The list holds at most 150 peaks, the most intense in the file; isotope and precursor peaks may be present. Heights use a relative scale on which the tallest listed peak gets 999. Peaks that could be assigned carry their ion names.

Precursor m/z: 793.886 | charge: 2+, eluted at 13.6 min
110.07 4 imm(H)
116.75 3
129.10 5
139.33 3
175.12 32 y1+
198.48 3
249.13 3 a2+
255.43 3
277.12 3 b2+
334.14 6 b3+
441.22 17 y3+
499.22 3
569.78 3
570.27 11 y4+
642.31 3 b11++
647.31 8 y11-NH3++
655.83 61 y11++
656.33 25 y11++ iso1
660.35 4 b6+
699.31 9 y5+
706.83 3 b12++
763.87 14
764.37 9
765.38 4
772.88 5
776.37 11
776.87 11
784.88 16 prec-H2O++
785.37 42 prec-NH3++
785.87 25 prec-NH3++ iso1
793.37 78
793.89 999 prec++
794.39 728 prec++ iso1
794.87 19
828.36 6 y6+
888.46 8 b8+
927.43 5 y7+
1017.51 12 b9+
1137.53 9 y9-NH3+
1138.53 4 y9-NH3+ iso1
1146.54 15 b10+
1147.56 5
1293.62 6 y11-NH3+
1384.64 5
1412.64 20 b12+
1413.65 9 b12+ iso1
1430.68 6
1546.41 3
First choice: FEGVARVEEEHER, confident
Modified residues: none; Matched intensity: 92%

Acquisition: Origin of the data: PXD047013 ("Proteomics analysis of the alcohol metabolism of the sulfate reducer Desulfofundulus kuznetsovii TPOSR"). Species of origin: Desulfofundulus sp. TPOSR. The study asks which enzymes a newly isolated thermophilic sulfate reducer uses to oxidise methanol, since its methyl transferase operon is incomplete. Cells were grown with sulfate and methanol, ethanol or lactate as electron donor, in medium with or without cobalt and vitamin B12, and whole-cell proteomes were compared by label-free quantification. Digested with trypsin. Instrument: Orbitrap Exploris 480, HCD.